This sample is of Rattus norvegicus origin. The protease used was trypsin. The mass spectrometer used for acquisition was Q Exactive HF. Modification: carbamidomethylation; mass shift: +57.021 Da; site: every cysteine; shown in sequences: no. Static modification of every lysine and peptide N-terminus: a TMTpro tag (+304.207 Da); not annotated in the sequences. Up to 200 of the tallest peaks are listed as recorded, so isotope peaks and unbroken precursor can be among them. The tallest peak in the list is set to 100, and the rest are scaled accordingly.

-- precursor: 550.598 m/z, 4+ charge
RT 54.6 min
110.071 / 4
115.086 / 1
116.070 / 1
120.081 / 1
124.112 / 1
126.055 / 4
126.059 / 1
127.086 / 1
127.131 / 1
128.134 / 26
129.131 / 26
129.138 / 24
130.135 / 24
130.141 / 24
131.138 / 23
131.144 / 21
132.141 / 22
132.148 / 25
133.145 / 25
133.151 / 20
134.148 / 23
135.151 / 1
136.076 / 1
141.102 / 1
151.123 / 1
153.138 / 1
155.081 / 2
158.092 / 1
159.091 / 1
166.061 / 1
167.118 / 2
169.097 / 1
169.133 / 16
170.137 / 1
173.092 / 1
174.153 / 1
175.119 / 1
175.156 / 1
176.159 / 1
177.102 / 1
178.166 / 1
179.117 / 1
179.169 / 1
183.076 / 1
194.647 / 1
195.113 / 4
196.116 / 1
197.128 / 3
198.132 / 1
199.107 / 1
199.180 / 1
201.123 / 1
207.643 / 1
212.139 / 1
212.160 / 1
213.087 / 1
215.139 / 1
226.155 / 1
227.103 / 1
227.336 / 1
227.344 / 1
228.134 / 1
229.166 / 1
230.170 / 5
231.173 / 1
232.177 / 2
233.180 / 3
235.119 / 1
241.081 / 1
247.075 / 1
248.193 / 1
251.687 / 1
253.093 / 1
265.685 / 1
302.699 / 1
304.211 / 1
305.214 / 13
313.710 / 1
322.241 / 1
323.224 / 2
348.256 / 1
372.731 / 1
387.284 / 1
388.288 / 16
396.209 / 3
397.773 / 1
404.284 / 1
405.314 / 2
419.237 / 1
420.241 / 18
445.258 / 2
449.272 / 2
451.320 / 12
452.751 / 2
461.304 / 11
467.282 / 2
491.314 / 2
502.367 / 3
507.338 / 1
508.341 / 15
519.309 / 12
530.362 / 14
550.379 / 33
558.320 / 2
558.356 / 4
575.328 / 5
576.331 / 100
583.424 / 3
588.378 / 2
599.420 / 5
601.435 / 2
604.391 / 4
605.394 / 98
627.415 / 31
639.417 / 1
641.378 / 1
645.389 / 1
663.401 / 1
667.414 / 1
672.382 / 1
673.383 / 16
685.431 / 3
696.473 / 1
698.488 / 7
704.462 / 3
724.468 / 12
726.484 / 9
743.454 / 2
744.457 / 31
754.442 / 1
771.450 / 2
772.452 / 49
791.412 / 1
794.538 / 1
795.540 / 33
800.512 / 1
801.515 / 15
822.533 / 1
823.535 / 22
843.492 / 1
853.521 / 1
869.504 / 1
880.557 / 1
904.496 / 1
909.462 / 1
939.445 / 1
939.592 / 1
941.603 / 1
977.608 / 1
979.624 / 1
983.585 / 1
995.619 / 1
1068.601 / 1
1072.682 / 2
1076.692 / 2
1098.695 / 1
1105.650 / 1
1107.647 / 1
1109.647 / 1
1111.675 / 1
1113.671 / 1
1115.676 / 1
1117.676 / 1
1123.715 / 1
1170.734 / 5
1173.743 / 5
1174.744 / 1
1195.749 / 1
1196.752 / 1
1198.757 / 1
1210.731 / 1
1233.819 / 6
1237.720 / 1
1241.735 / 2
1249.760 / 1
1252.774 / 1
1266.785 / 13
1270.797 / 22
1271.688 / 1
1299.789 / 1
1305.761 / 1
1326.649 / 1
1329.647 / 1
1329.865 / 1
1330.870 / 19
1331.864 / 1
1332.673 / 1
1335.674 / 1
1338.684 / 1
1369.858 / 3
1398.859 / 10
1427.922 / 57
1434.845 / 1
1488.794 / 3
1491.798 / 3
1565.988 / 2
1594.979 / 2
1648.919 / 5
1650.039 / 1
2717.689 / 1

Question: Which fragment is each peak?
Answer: 451.320: y1, 508.341: y2, 605.394: y3, 704.462: y4, 801.515: y5, 1233.819: y6, 1330.870: y7, 1427.922: y8, 420.241: b1, 519.309: b2, 576.331: b3, 673.383: b4, 772.452: b5, 869.504: b6, 1398.859: b8, 1594.979: b10, 558.320: b3-H2O, 754.442: b5-H2O, 491.314: a2, 645.389: a4, 744.457: a5, 127.086: internal GP-CO, 155.081: internal GP, 167.118: internal PP-CO, 169.133: internal PV-CO, 195.113: internal PP, 197.128: internal PV, 502.367: internal PK-CO, 530.362: internal PK, 627.415: internal PPK, 724.468: internal PPKP, 726.484: internal VPPK, 823.535: internal PVPPK, 880.557: internal PKPVPG, 305.214: tag ion, 127.131: reporter ion, 128.134: reporter ion, 129.131: reporter ion, 129.138: reporter ion, 130.135: reporter ion, 130.141: reporter ion, 131.138: reporter ion, 131.144: reporter ion, 132.141: reporter ion, 132.148: reporter ion, 133.145: reporter ion, 133.151: reporter ion, 134.148: reporter ion, 135.151: reporter ion, 170.137: internal PV-CO+i, 196.116: internal PP+i, 198.132: internal PV+i, 1331.864: y7+i

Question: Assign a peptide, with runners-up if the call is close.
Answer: DVGPVPPKPVPGK, probability 0.99

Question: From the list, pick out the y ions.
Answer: y1, y2, y3, y4, y5, y6, y7 and y8.

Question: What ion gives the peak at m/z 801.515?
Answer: At m/z 801.515: y5, corresponding to the last 5 residues (PVPGK), charge 1+.

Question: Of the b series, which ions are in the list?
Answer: b1, b2, b3, b4, b5, b6, b8 and b10.

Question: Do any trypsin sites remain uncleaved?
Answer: None.